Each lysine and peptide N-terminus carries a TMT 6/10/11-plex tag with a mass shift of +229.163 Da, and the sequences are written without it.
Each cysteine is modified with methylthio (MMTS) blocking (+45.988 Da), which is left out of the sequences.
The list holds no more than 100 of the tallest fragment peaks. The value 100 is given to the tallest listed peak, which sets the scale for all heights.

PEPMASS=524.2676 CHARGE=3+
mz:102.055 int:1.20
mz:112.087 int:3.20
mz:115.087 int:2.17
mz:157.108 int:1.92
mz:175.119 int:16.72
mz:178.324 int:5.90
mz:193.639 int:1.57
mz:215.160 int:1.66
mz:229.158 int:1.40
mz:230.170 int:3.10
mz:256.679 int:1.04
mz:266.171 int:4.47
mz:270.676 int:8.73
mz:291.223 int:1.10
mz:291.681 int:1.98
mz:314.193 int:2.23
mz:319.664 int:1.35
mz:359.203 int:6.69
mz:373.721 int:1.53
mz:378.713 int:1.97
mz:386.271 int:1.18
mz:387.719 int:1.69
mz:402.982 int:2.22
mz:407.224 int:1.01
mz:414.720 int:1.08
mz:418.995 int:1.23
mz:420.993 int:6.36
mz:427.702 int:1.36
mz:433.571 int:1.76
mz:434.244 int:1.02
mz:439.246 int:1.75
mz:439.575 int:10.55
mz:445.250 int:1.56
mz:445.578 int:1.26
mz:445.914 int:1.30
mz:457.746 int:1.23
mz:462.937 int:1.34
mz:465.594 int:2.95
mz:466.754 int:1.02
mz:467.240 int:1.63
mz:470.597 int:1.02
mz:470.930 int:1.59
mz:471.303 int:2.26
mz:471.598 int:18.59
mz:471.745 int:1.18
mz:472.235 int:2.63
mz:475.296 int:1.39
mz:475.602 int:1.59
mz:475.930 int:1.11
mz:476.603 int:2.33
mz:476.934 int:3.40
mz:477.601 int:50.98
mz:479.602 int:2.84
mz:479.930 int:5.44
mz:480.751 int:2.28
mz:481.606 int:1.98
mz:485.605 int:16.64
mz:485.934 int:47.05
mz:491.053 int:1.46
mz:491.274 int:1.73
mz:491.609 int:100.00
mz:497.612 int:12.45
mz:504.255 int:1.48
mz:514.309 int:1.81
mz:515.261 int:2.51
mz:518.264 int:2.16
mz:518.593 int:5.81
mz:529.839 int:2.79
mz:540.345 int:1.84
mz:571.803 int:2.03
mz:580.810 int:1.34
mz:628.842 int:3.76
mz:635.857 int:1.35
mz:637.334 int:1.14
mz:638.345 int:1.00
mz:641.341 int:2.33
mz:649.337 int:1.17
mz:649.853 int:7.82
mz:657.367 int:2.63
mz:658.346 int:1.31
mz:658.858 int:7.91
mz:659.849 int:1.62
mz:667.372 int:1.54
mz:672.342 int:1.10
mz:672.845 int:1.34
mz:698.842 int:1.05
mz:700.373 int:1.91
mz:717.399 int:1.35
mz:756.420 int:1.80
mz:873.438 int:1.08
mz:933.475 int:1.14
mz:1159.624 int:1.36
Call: RAT(+79.97)SEGESLRR (99%)
PTMs: phosphorylation on T3; Molecular formula: C57[13C]4H109N21[15N]O24P; Cleavages seen: 6 of 10; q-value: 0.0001; Protein: Striated muscle-specific serine/threonine-protein kinase (Speg, Q62407); Species: Mus musculus; Neutral mass: 1569.781 Da
Fragment assignments: 175.119 (y_1), 266.171 (y_4²⁺), 717.399 (y_6), 359.203 (y_6²⁺), 933.475 (y_8), 467.240 (y_8²⁺), 386.271 (b_1), 193.639 (b_1²⁺), 229.158 (b_2²⁺), 319.664 (b_3²⁺), 427.702 (b_5²⁺), 698.842 (b_10²⁺), 157.108 (y_1-H2O), 314.193 (y_2-NH3), 514.309 (y_4-NH3), 700.373 (y_6-NH3), 414.720 (y_7-H2O²⁺), 540.345 (b_3-H3PO4), 270.676 (b_3-H3PO4²⁺), 756.420 (b_5-H3PO4), 378.713 (b_5-H3PO4²⁺), 407.224 (b_6-H3PO4²⁺), 471.745 (b_7-H3PO4²⁺), 515.261 (b_8-H3PO4²⁺), 571.803 (b_9-H3PO4²⁺), 649.853 (b_10-H3PO4²⁺), 491.609 (parent-H3PO4³⁺), 518.264 (parent-H2O³⁺), 518.593 (parent-NH3³⁺), 102.055 (E immonium), 112.087 (R-NH3 immonium), 230.170 (intact tag)

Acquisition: This one is from Mus musculus. The sample: strain: C57BL/6J; material: quadriceps muscle; extract: TiO2 phosphopeptide enrichment (acetyl-lysine flow-through); sex: male; mixed groups: young, aged, aged + Corylin, pooled reference. The peptides result from digestion with trypsin. The measurements were made on Orbitrap Fusion Lumos.